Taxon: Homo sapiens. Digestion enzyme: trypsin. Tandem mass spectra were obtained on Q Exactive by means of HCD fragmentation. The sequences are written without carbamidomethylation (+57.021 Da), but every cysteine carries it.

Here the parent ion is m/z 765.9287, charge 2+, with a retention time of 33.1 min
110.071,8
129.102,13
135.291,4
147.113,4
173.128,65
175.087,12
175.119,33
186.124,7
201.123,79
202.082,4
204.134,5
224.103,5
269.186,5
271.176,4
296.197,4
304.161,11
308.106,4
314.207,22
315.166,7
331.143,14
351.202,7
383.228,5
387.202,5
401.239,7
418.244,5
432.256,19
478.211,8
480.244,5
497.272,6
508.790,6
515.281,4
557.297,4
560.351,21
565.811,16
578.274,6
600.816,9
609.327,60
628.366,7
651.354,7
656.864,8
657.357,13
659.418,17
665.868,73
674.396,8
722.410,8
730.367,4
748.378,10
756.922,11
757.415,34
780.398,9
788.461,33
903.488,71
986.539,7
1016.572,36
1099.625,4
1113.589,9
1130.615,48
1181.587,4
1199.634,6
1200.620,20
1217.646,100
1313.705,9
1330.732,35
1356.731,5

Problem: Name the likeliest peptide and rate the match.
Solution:
* SLLSNLDEVKKER, probability 0.99

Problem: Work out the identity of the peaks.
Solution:
y1: 175.119
y2: 304.161
y3: 432.256
y4: 560.351
y5: 659.418
y6: 788.461
y7: 903.488
y8: 1016.572
y8^2+: 508.790
y9: 1130.615
y9^2+: 565.811
y10: 1217.646
y10^2+: 609.327
y11: 1330.732
y11^2+: 665.868
y12^2+: 722.410
b2: 201.123
b3: 314.207
b4: 401.239
b5: 515.281
b6: 628.366
b12: 1356.731
y9-17: 1113.589
y9-17^2+: 557.297
y10-18: 1199.634
y10-17: 1200.620
y10-17^2+: 600.816
y11-17: 1313.705
y11-18^2+: 656.864
y11-17^2+: 657.357
b3-18: 296.197
b4-18: 383.228
b5-18: 497.272
a2: 173.128
precursor-18^2+: 756.922
precursor-17^2+: 757.415
internal SN: 202.082
internal LSN: 315.166

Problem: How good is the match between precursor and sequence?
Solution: The error is +1.0 ppm relative to the theoretical m/z of 765.9279.

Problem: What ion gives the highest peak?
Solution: m/z 1217.646 = y10; the last 10 residues (SNLDEVKKER), charge 1+.

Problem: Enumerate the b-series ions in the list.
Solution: b2, b3, b4, b5, b6 and b12.

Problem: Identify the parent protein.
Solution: Programmed cell death 6-interacting protein (PDCD6IP, Q8WUM4), residues 554 to 566.